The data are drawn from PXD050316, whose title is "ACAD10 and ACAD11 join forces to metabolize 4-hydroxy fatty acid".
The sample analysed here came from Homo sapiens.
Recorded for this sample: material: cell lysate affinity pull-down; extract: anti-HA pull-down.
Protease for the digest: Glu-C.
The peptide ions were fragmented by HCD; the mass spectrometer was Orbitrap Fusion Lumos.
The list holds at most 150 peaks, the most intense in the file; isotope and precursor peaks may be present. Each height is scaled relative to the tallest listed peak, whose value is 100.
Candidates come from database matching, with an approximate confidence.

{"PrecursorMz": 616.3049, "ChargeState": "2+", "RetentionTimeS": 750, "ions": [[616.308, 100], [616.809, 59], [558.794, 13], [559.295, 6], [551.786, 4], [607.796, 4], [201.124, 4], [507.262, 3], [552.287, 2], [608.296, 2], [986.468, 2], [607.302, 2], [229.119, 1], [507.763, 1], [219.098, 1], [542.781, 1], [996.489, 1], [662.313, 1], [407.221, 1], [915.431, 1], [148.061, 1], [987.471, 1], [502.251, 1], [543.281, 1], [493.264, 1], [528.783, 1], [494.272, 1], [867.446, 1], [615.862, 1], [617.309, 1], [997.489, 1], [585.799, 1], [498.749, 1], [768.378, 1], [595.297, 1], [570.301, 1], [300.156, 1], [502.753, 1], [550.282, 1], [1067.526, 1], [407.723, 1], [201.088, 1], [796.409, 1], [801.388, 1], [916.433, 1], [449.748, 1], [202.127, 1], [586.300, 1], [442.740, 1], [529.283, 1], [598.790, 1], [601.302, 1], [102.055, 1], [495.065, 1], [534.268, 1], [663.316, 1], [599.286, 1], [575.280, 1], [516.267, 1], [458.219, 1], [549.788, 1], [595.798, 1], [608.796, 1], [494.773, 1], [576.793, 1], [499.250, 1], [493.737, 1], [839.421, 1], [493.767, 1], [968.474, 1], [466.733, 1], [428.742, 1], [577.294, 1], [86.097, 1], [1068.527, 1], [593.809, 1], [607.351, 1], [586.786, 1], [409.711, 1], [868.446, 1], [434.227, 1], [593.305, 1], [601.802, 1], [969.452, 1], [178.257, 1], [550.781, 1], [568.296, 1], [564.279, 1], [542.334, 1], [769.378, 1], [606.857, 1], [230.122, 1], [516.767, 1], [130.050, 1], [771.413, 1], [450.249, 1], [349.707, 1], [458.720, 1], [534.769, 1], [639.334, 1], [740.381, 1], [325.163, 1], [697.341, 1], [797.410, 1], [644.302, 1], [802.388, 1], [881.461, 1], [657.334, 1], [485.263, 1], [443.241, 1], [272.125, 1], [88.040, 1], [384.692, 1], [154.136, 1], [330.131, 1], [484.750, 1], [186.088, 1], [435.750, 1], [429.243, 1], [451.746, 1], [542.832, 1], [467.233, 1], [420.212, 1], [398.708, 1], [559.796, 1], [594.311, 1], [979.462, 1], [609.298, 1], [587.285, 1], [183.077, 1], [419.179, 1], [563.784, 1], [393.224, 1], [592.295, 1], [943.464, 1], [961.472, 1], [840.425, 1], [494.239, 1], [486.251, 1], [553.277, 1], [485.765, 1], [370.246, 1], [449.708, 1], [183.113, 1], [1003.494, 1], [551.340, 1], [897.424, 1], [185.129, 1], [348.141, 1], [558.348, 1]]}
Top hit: DIANRSRAEAE
Conf.: 99%
Mods: none | Elemental formula: C48H82N18O20 | Mass error: -0.0 ppm | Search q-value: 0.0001 | Neutral mass: 1230.595 Da
Annotated peaks: 148.061 y1, 219.098 y2, 348.141 y3, 419.179 y4, 575.280 y5, 662.313 y6, 409.711 y7++, 466.733 y8++, 1003.494 y9, 502.251 y9++, 558.794 y10++, 229.119 b2, 300.156 b3, 570.301 b5, 657.334 b6, 407.221 b7++, 442.740 b8++, 507.262 b9++, 542.781 b10++, 130.050 y1-H2O, 201.088 y2-H2O, 330.131 y3-H2O, 644.302 y6-H2O, 801.388 y7-NH3, 915.431 y8-NH3, 458.219 y8-NH3++, 986.468 y9-NH3, 493.737 y9-NH3++, 549.788 y10-H2O++, 550.282 y10-NH3++, 553.277 b5-NH3, 796.409 b7-NH3, 398.708 b7-NH3++, 867.446 b8-NH3, 434.227 b8-NH3++, 996.489 b9-NH3, 498.749 b9-NH3++, 1067.526 b10-NH3, 534.268 b10-NH3++, 88.040 a1, 201.124 a2, 607.302 parent-H2O++, 607.796 parent-NH3++, 616.308 parent++, 185.129 internal IA, 186.088 internal AN, 272.125 internal AEA, 86.097 Imm-L/I, 102.055 Imm-E, 202.127 a2 13C, 230.122 b2 13C, 407.723 b7++ 13C, 443.241 b8++ 13C, 458.720 y8-NH3++ 13C, 467.233 y8++ 13C, 494.239 y9-NH3++ 13C, 499.250 b9-NH3++ 13C, 502.753 y9++ 13C, 507.763 b9++ 13C, 534.769 b10-NH3++ 13C, 543.281 b10++ 13C, 550.781 y10-NH3++ 13C, 559.295 y10++ 13C, 559.796 y10++ 13C2, 608.296 parent-NH3++ 13C, 608.796 parent-NH3++ 13C2, 609.298 parent-NH3++ 13C3, 616.809 parent++ 13C, 617.309 parent++ 13C2, 663.316 y6 13C, 797.410 b7-NH3 13C, 802.388 y7-NH3 13C, 868.446 b8-NH3 13C, 916.433 y8-NH3 13C, 987.471 y9-NH3 13C, 997.489 b9-NH3 13C, 1068.527 b10-NH3 13C